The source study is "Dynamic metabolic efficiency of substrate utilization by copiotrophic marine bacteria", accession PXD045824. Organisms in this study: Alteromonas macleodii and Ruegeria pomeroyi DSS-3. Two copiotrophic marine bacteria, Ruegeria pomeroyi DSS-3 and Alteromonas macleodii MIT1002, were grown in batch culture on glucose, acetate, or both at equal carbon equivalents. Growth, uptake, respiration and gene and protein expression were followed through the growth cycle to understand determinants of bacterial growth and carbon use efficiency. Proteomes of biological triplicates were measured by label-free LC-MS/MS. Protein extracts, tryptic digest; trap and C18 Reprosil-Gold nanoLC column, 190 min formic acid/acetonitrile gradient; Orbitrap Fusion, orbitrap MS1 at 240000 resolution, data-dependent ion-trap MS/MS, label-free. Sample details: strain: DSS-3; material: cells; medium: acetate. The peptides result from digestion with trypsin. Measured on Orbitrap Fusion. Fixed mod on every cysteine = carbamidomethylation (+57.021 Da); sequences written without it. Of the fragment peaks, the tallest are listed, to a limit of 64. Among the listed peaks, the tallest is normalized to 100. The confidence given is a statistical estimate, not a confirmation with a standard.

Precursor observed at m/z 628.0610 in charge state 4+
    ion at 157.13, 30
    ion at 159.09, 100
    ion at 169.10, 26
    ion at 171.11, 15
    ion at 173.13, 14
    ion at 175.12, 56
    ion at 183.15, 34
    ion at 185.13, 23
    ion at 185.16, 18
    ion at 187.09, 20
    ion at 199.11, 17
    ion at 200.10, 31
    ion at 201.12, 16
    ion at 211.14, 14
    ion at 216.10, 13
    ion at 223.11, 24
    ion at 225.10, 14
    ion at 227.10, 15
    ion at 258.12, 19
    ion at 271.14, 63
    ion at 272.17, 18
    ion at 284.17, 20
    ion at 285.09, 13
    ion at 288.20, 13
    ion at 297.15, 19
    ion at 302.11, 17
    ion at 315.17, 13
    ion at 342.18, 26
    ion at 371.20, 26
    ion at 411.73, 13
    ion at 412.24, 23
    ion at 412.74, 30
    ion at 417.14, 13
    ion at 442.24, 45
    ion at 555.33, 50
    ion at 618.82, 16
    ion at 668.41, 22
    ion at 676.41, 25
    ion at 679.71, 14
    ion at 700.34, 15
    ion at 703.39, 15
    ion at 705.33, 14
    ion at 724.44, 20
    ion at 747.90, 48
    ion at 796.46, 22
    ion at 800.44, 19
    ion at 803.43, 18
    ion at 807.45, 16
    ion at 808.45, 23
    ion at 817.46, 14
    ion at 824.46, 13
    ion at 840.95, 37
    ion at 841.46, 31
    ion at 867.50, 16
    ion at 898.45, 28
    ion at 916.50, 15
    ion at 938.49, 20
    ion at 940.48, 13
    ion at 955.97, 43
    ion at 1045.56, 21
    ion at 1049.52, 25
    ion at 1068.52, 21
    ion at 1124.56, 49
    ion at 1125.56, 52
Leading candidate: AAQAAWDDWGTRSPEAGALLASHK
Reliability: very strong, 99%
Runners-up: n/a
Theoretical neutral mass: 2508.2146 Da | Share of listed intensity explained: 37% | Measured neutral mass: 2508.215 Da | Order taken from the database: A1-Q3, A5-W6, G10-E15, G17-A18, H23-K24
Peak assignments:
    ion at 157.13, 30 <none>
    ion at 159.09, 100 <immonium W>
    ion at 169.10, 26 <none>
    ion at 171.11, 15 <none>
    ion at 173.13, 14 <none>
    ion at 175.12, 56 <none>
    ion at 183.15, 34 <none>
    ion at 185.13, 23 <none>
    ion at 185.16, 18 <none>
    ion at 187.09, 20 <none>
    ion at 199.11, 17 <none>
    ion at 200.10, 31 <int AGA>
    ion at 201.12, 16 <none>
    ion at 211.14, 14 <none>
    ion at 216.10, 13 <none>
    ion at 223.11, 24 <none>
    ion at 225.10, 14 <none>
    ion at 227.10, 15 <none>
    ion at 258.12, 19 <none>
    ion at 271.14, 63 <b_3>
    ion at 272.17, 18 <none>
    ion at 284.17, 20 <y_2>
    ion at 285.09, 13 <none>
    ion at 288.20, 13 <none>
    ion at 297.15, 19 <none>
    ion at 302.11, 17 <none>
    ion at 315.17, 13 <none>
    ion at 342.18, 26 <b_4>
    ion at 371.20, 26 <y_3>
    ion at 411.73, 13 <none>
    ion at 412.24, 23 <none>
    ion at 412.74, 30 <none>
    ion at 417.14, 13 <int WDD>
    ion at 442.24, 45 <y_4>
    ion at 555.33, 50 <y_5>
    ion at 618.82, 16 <none>
    ion at 668.41, 22 <y_6>
    ion at 676.41, 25 <none>
    ion at 679.71, 14 <none>
    ion at 700.34, 15 <none>
    ion at 703.39, 15 <none>
    ion at 705.33, 14 <none>
    ion at 724.44, 20 <none>
    ion at 747.90, 48 <y_15++>
    ion at 796.46, 22 <y_8>
    ion at 800.44, 19 <none>
    ion at 803.43, 18 <none>
    ion at 807.45, 16 <none>
    ion at 808.45, 23 <none>
    ion at 817.46, 14 <none>
    ion at 824.46, 13 <none>
    ion at 840.95, 37 <y_16++>
    ion at 841.46, 31 <none>
    ion at 867.50, 16 <y_9>
    ion at 898.45, 28 <y_17++>
    ion at 916.50, 15 <none>
    ion at 938.49, 20 <none>
    ion at 940.48, 13 <none>
    ion at 955.97, 43 <y_18++>
    ion at 1045.56, 21 <none>
    ion at 1049.52, 25 <none>
    ion at 1068.52, 21 <none>
    ion at 1124.56, 49 <none>
    ion at 1125.56, 52 <none>